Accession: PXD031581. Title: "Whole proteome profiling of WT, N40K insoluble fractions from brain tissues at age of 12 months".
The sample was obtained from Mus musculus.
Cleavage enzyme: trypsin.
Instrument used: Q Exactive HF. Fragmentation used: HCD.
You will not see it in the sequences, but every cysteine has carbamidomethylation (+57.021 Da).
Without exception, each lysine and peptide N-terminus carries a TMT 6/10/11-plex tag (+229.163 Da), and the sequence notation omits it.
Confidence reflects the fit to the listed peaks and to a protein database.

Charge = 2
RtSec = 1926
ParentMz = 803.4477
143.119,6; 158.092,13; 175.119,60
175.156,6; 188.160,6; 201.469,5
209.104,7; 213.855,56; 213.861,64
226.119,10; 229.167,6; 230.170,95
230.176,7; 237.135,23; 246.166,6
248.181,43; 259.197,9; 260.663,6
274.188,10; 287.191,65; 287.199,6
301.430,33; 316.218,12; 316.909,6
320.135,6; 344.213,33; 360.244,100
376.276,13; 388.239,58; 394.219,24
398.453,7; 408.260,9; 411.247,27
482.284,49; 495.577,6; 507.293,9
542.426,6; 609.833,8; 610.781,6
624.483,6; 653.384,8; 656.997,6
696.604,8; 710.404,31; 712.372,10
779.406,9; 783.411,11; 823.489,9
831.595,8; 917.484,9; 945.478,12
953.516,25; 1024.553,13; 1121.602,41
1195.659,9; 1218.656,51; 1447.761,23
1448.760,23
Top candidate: GTPPAGLATEAHVR
Confidence in the match: almost certain
Alternative assignments: none in contention
Formula: C67[13C]4H117N20[15N]O21
Precursor mass error: -1.8 ppm
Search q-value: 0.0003
Measured neutral mass: 1604.881 Da
Assignments:
158.092	y1-NH3
175.119	y1
209.104	internal AH
226.119	internal PAG
230.170	tag ion
237.135	internal HV
259.197	a1
274.188	y2
287.191	b1
360.244	a2
388.239	b2
394.219	y3-NH3
411.247	y3
482.284	y4
507.293	internal PPAGLA
609.833	y12^2
653.384	b5
710.404	b6
712.372	y6
783.411	y7
823.489	b7
953.516	y9
1024.553	y10
1121.602	y11
1195.659	b11
1218.656	y12